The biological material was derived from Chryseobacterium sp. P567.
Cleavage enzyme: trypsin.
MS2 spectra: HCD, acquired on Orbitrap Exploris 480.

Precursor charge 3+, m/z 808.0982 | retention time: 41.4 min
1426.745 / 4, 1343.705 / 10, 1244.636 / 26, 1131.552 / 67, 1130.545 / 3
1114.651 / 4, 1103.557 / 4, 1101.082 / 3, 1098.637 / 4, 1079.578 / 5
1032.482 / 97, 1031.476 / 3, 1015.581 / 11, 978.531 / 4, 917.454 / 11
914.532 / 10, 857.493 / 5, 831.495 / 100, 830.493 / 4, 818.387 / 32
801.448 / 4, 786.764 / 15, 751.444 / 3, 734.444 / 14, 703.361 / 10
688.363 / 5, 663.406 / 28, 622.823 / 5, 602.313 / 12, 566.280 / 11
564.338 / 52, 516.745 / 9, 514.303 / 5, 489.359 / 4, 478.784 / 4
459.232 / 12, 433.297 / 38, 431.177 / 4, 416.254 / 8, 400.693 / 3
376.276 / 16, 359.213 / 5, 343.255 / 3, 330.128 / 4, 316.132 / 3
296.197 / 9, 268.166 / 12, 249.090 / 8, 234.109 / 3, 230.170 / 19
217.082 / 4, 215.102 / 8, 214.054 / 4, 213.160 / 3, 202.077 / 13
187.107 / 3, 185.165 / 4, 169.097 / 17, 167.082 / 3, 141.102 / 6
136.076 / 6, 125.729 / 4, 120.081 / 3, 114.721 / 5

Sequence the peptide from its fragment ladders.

The precursor m/z of 808.0982 at charge 3+ translates to a neutral mass of 2421.273 Da.

y ions, from the C-terminus, starting at water plus a proton (19.018):
y1 376.276: +357.258 = K(+229.16)
y2 433.297: +57.021 = G
y3 564.338: +131.041 = M
y4 663.406: +99.068 = V
y5 734.444: +71.038 = A
y6 831.495: +97.051 = P
y7 978.531: +147.036 = M(+15.99)
y8 1079.578: +101.047 = T
Last y ion to MH+: 1342.70 = unidentified residues

Take a proton (1.007) as the start and read the b series from the N-terminus:
b1 359.213: +358.206 = E with the terminal +229.16
b3 602.313: +243.100 = a gap that may be D + Q, or E + N, or G + W (this step gives no order)
b4 703.361: +101.048 = T
b5 818.387: +115.026 = D
b6 917.454: +99.067 = V
b7 1032.482: +115.028 = D
b8 1131.552: +99.070 = V
b9 1244.636: +113.084 = L/I
b10 1343.705: +99.069 = V

That gives (+229.16)-E{243.100}TDVDVLVTM(+15.99)PAVMGK(+229.16); these steps do not settle the rest. Read L as L or I.

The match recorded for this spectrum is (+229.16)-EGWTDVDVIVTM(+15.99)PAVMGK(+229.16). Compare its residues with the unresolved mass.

The gap of 243.100 is GW, calculated 243.101.
Peptide mass: 2421.269 Da (calculated).

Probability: 0.99
Interpreted peaks:
y6: 831.495
b7: 1032.482
b8: 1131.552
y3: 564.338
y2: 433.297
b5: 818.387
y4: 663.406
b9: 1244.636
intact tag: 230.170
int(PA): 169.097
y1: 376.276
parent-CH4SO+++: 786.764
y5: 734.444
int(PAV): 268.166
b3: 602.313
y8-CH4SO: 1015.581
b6: 917.454
b4: 703.361
y7-CH4SO: 914.532
b10: 1343.705
y6++: 416.254
int(TM(+15.99)): 249.090
int(DV): 215.102
int(PA-CO): 141.102
y8: 1079.578
b1: 359.213
int(TD): 217.082
y9-CH4SO: 1114.651
y7: 978.531
int(DVD): 330.128
int(VI-CO): 185.165
b11-H2O: 1426.745
a8: 1103.557
int(TDVD): 431.177
int(DV-CO): 187.107
int(M(+15.99)PA): 316.132
int(VI): 213.160